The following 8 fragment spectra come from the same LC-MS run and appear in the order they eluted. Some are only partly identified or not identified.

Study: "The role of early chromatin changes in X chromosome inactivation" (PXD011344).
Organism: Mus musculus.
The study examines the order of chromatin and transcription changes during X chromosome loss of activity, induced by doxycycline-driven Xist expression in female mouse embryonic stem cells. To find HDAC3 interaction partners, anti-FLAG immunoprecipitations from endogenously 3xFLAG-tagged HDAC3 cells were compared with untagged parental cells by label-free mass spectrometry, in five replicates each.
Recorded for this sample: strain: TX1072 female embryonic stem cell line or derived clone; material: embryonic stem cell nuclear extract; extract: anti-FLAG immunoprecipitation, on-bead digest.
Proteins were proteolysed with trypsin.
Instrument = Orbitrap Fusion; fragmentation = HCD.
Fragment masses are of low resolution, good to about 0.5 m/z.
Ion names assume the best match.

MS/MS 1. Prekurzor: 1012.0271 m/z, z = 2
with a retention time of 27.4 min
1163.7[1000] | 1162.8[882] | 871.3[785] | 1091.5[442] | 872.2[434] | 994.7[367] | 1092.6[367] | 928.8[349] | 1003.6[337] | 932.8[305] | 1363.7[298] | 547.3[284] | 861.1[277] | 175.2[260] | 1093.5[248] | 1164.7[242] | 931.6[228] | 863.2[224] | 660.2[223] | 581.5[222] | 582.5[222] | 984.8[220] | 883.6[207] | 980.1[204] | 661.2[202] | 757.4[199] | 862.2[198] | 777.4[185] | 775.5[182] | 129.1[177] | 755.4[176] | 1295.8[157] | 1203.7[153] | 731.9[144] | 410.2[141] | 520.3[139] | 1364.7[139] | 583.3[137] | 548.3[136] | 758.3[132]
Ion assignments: 175.2: y1 +R, 994.7: y9, 1091.5: y10 +P, 1162.8: y11 +A, 410.2: b4, 547.3: b5 +H, 660.2: b6 +I, 931.6: b9 +SLA, 777.4: y7-NH3, 548.3: b5+i, 1092.6: y10+i
Peptide candidates:
1. NSAHHISLAPCPPPVTPQR selected as M+1 (0.60)
Measured neutral mass: 2022.040 Da (M+1 peak)

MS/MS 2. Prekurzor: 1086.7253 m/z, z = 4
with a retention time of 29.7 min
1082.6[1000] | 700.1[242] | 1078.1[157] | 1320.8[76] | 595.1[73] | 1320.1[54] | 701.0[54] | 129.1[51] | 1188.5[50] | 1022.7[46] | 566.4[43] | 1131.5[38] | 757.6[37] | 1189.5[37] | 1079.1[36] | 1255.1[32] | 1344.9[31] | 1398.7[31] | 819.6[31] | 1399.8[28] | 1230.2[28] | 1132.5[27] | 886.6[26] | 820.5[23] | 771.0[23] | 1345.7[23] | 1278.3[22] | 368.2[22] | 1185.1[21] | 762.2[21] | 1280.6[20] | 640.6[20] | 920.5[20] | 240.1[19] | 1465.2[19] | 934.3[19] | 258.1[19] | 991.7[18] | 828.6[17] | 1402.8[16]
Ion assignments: 1131.5: y9, 566.4: y9^2, 1188.5: y10 +G, 595.1: y10^2, 1398.7: y12 +PL, 700.1: y12^2, 757.6: y13^2 +D, 886.6: y15^2 +EE, 1230.2: y22^2, 1344.9: y24^2 +TQ, 1320.1: y37^3, 258.1: b2 +QE, 771.0: b15^2, 129.1: y1-H2O, 368.2: b3-H2O, 1132.5: y9+i, 1189.5: y10+i, 1399.8: y12+i
Peptide candidates:
1. QEKPVNGEDKGDSGVDTQNSEGNADEEDPLGPNCYYDKTK selected as M+1 (0.70)
2. QEKPVN(+0.98)GEDKGDSGVDTQNSEGNADEEDPLGPNCYYDKTK (0.05)
Measured neutral mass: 4342.872 Da (M+1 peak)

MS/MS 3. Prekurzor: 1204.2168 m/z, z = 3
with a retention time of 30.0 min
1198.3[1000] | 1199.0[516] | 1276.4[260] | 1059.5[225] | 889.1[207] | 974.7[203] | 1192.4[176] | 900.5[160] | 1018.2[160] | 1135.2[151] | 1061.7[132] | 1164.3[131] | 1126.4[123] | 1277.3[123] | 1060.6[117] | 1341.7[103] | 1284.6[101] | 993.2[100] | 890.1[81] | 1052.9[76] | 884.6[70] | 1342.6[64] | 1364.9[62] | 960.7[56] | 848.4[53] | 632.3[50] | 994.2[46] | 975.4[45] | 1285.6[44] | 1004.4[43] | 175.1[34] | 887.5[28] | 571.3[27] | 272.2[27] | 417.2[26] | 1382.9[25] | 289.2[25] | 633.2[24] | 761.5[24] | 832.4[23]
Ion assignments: 175.1: y1 +R, 289.2: y2 +N, 417.2: y3 +Q, 632.3: y5 +NT, 761.5: y6 +E, 848.4: y7 +S, 1059.5: y9 +PN, 1284.6: y11 +PQ, 1341.7: y12 +G, 900.5: y16^2, 993.2: y18^2 +GQ, 571.3: b5, 887.5: b8 +TSQ, 1018.2: b19^2, 1061.7: b20^2 +S, 1135.2: b21^2 +F, 1276.4: b24^2 +GPQ, 272.2: y2-NH3, 974.7: b18^2 or b9, 1126.4: b21-H2O^2 or b21-NH3^2, 1198.3: precursor-H2O^3, 633.2: y5+i, 1060.6: y9+i, 1285.6: y11+i, 1342.6: y12+i
Peptide candidates:
1. RPFAVTSQSFSSNSEGQHSSFGPQPNSENTQNR selected as M+1 (0.65)
2. RPFAVTSQSFSSNSEGQ(+0.98)HSSFGPQPNSENTQNR (0.05)
Measured neutral mass: 3609.629 Da (M+1 peak)

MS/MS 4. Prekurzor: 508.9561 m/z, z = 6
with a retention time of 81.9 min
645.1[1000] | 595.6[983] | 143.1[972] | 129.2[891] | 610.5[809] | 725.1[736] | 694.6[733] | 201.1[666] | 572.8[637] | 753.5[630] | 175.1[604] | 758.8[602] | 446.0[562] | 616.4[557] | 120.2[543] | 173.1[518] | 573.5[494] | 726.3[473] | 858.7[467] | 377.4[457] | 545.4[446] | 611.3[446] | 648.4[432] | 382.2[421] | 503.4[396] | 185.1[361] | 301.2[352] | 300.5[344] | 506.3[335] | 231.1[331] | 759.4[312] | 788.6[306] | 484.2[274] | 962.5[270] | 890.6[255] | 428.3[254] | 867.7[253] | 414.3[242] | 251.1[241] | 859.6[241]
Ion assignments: 175.1: y1 +R, 503.4: y4 +SIK, 616.4: y5 +L, 753.5: y6 +H, 377.4: y6^2, 890.6: y7 +H, 645.1: y11^2, 758.8: y13^2 +KV, 858.7: y15^2 +SL, 572.8: y15^3, 725.1: y19^3, 382.2: b3 +MLH, 545.4: b4 +Y, 962.5: y17-H2O^2, 610.5: b10^2 or y16^3
Peptide candidates:
1. MLHYMTVDDLLSLKVVSVLHHLSIKR selected as M+1 (0.99)
Intensity explained: 42%
Measured neutral mass: 3047.693 Da (M+1 peak)

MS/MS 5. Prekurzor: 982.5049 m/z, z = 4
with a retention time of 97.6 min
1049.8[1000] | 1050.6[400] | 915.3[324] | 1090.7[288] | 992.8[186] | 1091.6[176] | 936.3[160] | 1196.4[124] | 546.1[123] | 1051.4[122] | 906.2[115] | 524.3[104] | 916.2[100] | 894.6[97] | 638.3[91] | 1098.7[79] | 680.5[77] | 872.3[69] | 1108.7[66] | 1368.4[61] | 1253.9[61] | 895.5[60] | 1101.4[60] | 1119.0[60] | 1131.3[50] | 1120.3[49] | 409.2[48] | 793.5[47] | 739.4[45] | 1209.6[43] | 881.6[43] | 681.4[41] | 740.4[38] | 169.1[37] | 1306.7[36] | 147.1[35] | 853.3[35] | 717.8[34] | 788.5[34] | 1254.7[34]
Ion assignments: 147.1: y1 +K, 524.3: y4 +YLT, 680.5: y6 +GV, 793.5: y7 +L, 894.6: y8 +T, 1090.7: y10 +PV, 1306.7: y12 +DT, 915.3: y17^2, 881.6: b7, 1209.6: b10 +TNL, 872.3: b15^2, 936.3: b16^2 +Q, 992.8: b17^2 +L, 1049.8: b18^2 +N, 1196.4: b21^2 +PPV, 1253.9: b22^2 +D, 1368.4: b24^2 +ND, 906.2: y17-H2O^2, 1119.0: y21-H2O^2, 546.1: y10^2 or b4-H2O, 681.4: y6+i, 895.5: y8+i, 1091.6: y10+i
Peptide candidates:
1. REDYFGITNLVEHPAQLNPPVDNDTPVTLGVYLTK selected as M+1 (0.70)
2. REDYFGITNLVEHPAQ(+0.98)LNPPVDNDTPVTLGVYLTK (0.05)
Measured neutral mass: 3925.990 Da (M+1 peak)

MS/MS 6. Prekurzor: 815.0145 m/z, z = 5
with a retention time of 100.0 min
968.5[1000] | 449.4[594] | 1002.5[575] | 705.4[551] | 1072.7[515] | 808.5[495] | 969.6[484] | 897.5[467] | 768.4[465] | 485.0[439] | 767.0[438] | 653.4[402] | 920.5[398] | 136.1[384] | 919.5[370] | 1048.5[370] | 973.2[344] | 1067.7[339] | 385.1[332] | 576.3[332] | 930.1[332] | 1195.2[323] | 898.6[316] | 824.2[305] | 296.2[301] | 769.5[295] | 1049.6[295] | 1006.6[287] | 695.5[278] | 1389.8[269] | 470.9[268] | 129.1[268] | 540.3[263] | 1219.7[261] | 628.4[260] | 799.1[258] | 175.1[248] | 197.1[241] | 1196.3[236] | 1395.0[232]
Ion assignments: 175.1: y1 +R, 576.3: y5, 705.4: y6 +E, 919.5: y8 +TL, 1048.5: y9 +E, 695.5: y12^2 +PML, 1006.6: y17^2, 1195.2: y20^2 +TEF, 1395.0: y24^2, 930.1: y24^3, 540.3: b5, 653.4: b6 +L, 768.4: b7 +D, 385.1: b7^2, 897.5: b8 +E, 449.4: b8^2, 968.5: b9 +A, 485.0: b9^2, 1067.7: b10 +V, 1389.8: y12 or b25^2, 769.5: b7+i, 898.6: b8+i, 969.6: b9+i
Peptide candidates:
1. QRALALDEAVSQSAQITEFHDKIEPMLETLENLSSR selected as M+1 (0.65)
2. QRALALDEAVSQSAQ(+0.98)ITEFHDKIEPMLETLENLSSR (0.15)
3. QRALALDEAVSQ(+0.98)SAQITEFHDKIEPMLETLENLSSR (0.10)
Measured neutral mass: 4070.036 Da (M+1 peak)

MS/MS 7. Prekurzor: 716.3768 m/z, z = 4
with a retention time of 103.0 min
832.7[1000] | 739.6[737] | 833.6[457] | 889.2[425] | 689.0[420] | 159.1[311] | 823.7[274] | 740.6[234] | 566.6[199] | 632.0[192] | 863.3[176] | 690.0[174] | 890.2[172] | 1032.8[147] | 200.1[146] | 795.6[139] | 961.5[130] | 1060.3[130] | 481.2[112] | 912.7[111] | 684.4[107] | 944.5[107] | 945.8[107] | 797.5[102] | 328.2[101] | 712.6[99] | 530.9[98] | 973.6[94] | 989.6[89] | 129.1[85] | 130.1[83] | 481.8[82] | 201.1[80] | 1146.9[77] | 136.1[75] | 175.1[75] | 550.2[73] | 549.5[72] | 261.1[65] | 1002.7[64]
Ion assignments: 175.1: y1 +R, 961.5: y8, 481.2: y8^2, 530.9: y9^2 +V, 566.6: y10^2 +A, 632.0: y11^2 +M, 689.0: y12^2 +N, 739.6: y13^2 +T, 832.7: y14^2 +W, 889.2: y15^2 +L, 945.8: y16^2 +L, 1032.8: y18^2 +SS, 1146.9: y20^2 +DI, 200.1: b2 +AQ, 328.2: b3 +Q, 684.4: b6 +LQD, 797.5: b7 +I, 944.5: y8-NH3, 159.1: imm. W
Peptide candidates:
1. AQQLQDISSLLWTNMAVPSVAEFRR selected as M+2 (0.98)
Intensity explained: 62%
Measured neutral mass: 2861.478 Da (M+2 peak)

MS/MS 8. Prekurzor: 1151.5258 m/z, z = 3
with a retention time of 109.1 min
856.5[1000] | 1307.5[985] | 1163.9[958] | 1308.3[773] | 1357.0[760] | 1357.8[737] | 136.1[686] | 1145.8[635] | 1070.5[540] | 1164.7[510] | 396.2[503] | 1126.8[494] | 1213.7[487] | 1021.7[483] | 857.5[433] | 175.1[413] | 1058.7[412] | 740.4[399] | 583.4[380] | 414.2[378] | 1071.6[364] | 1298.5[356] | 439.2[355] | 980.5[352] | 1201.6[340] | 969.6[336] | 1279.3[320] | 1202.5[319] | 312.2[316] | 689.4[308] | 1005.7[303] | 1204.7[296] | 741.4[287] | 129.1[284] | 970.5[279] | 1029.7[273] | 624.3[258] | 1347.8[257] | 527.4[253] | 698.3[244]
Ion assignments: 175.1: y1 +R, 312.2: y2 +H, 583.4: y5 +SAL, 698.3: y6 +D, 856.5: y8 +GT, 969.6: y9 +I, 1070.5: y10 +T, 1201.6: y11 +M, 1163.9: y22^2, 1213.7: y23^2 +V, 1279.3: y24^2 +M, 1307.5: y25^2 +G, 1357.0: y26^2 +V, 414.2: b3 +YSY, 527.4: b4 +L, 740.4: b6 +NV, 1126.8: b21^2, 1204.7: y23-H2O^2, 396.2: b3-H2O, 624.3: b5-NH3, 1145.8: precursor-H2O^3, 136.1: imm. Y, 857.5: y8+i, 1071.6: y10+i, 1202.5: y11+i
Peptide candidates:
1. YSYLNVVGMVGSIDN(+0.98)DFCGTDMTIGTDSALHR (0.45)
2. YSYLNVVGMVGSIDNDFCGTDMTIGTDSALHR selected as M+1 (0.30)
Measured neutral mass: 3451.556 Da